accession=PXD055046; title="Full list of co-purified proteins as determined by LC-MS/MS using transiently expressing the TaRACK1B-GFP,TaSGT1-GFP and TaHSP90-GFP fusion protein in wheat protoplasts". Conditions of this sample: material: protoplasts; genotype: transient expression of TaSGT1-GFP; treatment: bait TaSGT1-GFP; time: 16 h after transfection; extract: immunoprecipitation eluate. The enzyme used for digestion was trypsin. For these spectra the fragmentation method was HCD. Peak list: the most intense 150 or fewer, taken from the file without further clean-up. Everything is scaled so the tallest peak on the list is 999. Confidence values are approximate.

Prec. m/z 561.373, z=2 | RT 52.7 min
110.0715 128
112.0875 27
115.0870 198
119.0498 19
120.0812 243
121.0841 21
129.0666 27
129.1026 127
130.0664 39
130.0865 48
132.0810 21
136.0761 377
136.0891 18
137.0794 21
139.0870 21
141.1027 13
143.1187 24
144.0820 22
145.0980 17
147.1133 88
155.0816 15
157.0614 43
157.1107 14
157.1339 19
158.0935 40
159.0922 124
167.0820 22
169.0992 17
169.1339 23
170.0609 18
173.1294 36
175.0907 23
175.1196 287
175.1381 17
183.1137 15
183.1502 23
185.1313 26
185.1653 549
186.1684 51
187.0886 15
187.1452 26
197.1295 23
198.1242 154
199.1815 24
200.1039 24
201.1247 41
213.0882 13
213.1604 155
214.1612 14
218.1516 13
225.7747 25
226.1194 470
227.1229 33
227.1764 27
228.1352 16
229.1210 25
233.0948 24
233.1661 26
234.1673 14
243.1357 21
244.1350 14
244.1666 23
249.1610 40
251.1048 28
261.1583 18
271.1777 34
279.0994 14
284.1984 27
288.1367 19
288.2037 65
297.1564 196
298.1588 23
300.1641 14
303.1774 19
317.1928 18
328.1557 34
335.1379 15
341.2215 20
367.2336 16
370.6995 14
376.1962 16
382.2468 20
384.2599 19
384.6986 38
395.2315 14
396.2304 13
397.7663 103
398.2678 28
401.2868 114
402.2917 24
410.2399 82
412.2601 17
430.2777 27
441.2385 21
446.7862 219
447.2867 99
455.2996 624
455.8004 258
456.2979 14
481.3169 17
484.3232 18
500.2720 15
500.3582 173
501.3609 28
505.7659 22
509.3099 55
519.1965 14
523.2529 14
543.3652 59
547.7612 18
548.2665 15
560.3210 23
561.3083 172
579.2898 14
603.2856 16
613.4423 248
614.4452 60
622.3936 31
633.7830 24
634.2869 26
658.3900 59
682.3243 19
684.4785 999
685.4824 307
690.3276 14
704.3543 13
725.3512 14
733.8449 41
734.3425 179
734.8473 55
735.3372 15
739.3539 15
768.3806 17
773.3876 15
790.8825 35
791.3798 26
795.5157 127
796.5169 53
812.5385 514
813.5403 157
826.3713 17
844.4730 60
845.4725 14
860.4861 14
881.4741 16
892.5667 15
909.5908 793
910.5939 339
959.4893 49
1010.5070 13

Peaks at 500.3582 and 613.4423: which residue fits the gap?
Here the gap is 113.0841, a match for leucine or isoleucine (L/I) with its residue mass of 113.0841.

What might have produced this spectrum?
VLPQALVLIR, 99%

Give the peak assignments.
112.09 [R-NH3 immonium], 157.11 [y1-H2O], 158.09 [y1-NH3], 175.12 [y1], 185.17 [a2], 186.17 [a2 isotope], 198.12 [PQ-CO internal], 199.18 [LI-CO internal], 200.10 [QA internal], 213.16 [b2], 214.16 [b2 isotope], 226.12 [PQ internal], 227.12 [PQ internal isotope], 227.18 [LI internal], 271.18 [y2-NH3], 284.20 [ALV internal], 288.20 [y2], 297.16 [PQA internal], 298.16 [PQA internal isotope], 384.26 [y3-NH3], 401.29 [y3], 402.29 [y3 isotope], 410.24 [LPQA internal], 412.26 [QALV internal], 446.79 [y8-NH3^2+], 447.29 [y8-NH3^2+ isotope], 455.30 [y8^2+], 455.80 [y8^2+ isotope], 456.30 [y8^2+ 2nd isotope], 481.32 [a5], 500.36 [y4], 501.36 [y4 isotope], 509.31 [b5], 613.44 [y5], 614.45 [y5 isotope], 622.39 [b6], 684.48 [y6], 685.48 [y6 isotope], 795.52 [y7-NH3], 796.52 [y7-NH3 isotope], 812.54 [y7], 813.54 [y7 isotope], 892.57 [y8-NH3], 909.59 [y8], 910.59 [y8 isotope]

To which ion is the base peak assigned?
You are looking at y6 at m/z 684.4785, which corresponds to the last 6 residues (ALVLIR), charge 1+.